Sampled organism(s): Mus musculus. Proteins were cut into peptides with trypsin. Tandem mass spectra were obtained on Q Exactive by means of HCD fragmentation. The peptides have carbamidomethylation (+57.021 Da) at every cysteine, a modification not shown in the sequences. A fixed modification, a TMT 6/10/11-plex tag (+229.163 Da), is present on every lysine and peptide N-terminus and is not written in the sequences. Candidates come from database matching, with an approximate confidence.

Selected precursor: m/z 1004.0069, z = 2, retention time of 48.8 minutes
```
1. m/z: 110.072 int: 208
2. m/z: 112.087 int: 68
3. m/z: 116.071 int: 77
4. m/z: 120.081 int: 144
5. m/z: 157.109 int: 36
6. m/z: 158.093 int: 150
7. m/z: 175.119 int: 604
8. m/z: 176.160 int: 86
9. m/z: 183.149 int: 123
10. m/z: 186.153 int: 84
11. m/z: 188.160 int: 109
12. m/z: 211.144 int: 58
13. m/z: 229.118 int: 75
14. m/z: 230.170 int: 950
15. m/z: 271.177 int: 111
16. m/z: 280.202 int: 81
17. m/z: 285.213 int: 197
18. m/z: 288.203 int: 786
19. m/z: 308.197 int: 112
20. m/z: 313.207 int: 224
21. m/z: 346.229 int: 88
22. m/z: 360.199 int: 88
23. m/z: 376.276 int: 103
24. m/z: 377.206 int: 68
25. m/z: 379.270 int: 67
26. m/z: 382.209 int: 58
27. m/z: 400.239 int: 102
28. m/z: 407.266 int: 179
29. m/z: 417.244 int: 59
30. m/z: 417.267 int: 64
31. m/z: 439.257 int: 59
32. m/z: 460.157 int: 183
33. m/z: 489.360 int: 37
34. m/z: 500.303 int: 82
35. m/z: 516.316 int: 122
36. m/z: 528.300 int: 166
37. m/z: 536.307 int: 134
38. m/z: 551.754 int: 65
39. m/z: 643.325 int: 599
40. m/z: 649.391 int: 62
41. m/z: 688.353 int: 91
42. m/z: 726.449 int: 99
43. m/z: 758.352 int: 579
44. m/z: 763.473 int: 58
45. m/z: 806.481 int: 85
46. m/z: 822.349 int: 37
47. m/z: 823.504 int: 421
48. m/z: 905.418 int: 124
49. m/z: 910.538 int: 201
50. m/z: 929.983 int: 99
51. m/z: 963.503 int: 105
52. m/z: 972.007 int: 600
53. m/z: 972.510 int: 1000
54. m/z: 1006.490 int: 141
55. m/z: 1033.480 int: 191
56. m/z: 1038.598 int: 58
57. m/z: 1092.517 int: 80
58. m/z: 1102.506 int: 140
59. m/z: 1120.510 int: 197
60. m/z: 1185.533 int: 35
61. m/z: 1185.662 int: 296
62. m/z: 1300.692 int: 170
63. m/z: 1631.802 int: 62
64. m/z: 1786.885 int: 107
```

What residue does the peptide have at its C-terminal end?
Arginine, R.

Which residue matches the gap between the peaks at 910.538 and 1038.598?
They sit 128.060 apart, and that matches glutamine (Q) (residue mass 128.059).

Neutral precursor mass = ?
2005.999 Da. Working: subtract the proton mass 1.00728 from the m/z, then multiply by 2.

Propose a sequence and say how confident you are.
M[Oxidation]SQDDFQSPPIVELR (almost certain, 99%)

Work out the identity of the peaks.
175.119 [y1 +R], 288.203 [y2 +L], 417.244 [y3 +E], 516.316 [y4 +V], 726.449 [y6 +PI], 823.504 [y7 +P], 910.538 [y8 +S], 1038.598 [y9 +Q], 1185.662 [y10 +F], 1300.692 [y11 +D], 377.206 [b1 +M[Oxidation]], 822.349 [b5], 157.109 [y1-H2O], 158.093 [y1-NH3], 271.177 [y2-NH3], 806.481 [y7-NH3], 400.239 [b2-CH4SO], 528.300 [b3-CH4SO], 643.325 [b4-CH4SO], 758.352 [b5-CH4SO], 905.418 [b6-CH4SO], 1033.480 [b7-CH4SO], 1120.510 [b8-CH4SO], 972.007 [p-CH4SO(2+)], 308.197 [int(PPI)], 407.266 [int(PPIV)], 439.257 [int(PIVE)], 536.307 [int(PPIVE)], 649.391 [int(PPIVEL)], 112.087 [immonium R-NH3], 120.081 [immonium F], 230.170 [tag ion], 972.510 [p-CH4SO(2+) M+1]